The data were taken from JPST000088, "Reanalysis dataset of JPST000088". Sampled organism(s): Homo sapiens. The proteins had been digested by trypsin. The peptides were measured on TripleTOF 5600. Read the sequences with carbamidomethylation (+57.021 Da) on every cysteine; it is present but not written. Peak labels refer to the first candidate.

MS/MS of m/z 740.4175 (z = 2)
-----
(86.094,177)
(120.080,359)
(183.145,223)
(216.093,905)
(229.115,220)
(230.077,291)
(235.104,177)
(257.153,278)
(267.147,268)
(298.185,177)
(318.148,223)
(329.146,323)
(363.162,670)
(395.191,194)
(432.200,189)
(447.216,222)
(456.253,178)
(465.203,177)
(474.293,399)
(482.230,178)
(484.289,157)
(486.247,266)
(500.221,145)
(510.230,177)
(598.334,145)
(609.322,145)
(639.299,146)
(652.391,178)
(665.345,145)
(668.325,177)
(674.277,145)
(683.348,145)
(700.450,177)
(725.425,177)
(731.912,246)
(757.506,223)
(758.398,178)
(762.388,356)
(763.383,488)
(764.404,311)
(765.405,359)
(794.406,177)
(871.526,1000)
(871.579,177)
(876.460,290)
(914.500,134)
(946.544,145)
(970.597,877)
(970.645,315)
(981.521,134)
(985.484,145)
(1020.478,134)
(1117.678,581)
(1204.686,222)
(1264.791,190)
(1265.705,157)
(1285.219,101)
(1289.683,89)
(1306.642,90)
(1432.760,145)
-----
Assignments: 474.293 = y4; 700.450 = y6; 871.526 = y8; 970.597 = y9; 1117.678 = y10; 363.162 = b3; 510.230 = b4; 731.912 = p-NH3²⁺; 86.094 = imm L/I; 120.080 = imm F
Possible sequences: {"TNFFVNGLLDLVK": "90%"}
Mods: none; Calculated mass: 1478.8133 Da; Backbone bonds with an ion: 5 of 12; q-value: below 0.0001